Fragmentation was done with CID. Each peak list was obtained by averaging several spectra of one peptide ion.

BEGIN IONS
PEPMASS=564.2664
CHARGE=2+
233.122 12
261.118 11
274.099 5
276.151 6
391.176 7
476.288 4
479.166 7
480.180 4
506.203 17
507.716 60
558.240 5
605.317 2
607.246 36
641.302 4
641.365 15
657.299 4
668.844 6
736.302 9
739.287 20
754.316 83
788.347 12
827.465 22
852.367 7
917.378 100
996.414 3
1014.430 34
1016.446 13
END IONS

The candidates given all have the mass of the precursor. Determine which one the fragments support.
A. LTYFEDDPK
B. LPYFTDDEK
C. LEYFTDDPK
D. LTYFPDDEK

Result: B, LPYFTDDEK.

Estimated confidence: very strong, 99%
Ions assigned:
mz,ion
233.122,internal PY-CO
261.118,internal PY
276.151,y2
391.176,y3
479.166,internal FTDD
506.203,y4
507.716,y8^2
607.246,y5
736.302,y6-H2O
739.287,internal PYFTDD
754.316,y6
852.367,b7
917.378,y7
996.414,y8-H2O
1014.430,y8